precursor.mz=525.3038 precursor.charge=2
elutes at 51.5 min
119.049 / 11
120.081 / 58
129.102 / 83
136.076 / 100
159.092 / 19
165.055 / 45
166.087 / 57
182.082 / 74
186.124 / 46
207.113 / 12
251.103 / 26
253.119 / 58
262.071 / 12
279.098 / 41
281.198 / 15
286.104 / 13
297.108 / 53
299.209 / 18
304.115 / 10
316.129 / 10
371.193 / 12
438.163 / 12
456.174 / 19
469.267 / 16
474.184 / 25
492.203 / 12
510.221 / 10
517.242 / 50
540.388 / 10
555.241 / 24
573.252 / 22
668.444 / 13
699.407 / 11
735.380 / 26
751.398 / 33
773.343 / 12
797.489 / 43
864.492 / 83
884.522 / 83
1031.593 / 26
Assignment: GKIKIQESF - 99%
PTMs: none; Elemental formula: C48H80N12O14; Calculated monoisotopic mass: 1048.5917 Da; Mass error: +1.3 ppm; Bond coverage: 6 of 8; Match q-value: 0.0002; Protein match: Partitioning defective 3 homolog (PARD3, Q8TEW0); Location: 1039-1047; Species: Homo sapiens; Observed mass: 1048.593 Da; Stretches of unproven order: G1-K2, K4-I5
Identified fragments:
119.049 / 11 = none
120.081 / 58 = imm. F
129.102 / 83 = none
136.076 / 100 = none
159.092 / 19 = none
165.055 / 45 = none
166.087 / 57 = y1
182.082 / 74 = none
186.124 / 46 = b2
207.113 / 12 = none
251.103 / 26 = none
253.119 / 58 = y2
262.071 / 12 = none
279.098 / 41 = none
281.198 / 15 = b3-H2O
286.104 / 13 = none
297.108 / 53 = none
299.209 / 18 = b3
304.115 / 10 = none
316.129 / 10 = none
371.193 / 12 = internal IQE
438.163 / 12 = none
456.174 / 19 = none
469.267 / 16 = none
474.184 / 25 = none
492.203 / 12 = none
510.221 / 10 = y4
517.242 / 50 = none
540.388 / 10 = b5
555.241 / 24 = none
573.252 / 22 = none
668.444 / 13 = b6
699.407 / 11 = none
735.380 / 26 = none
751.398 / 33 = y6
773.343 / 12 = none
797.489 / 43 = b7
864.492 / 83 = y7
884.522 / 83 = b8
1031.593 / 26 = none

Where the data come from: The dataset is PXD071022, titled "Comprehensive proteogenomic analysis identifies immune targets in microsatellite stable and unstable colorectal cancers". Sample from Homo sapiens. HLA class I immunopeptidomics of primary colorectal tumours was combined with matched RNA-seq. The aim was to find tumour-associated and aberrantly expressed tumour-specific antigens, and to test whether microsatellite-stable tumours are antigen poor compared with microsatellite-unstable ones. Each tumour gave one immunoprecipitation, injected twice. Sample details: material: primary tumor tissue (colon); clinical group: colorectal adenocarcinoma; extract: HLA class I peptides (W6/32 immunoprecipitation). Note that the peptides were measured with no protease digestion. Which instrument? Orbitrap Ascend.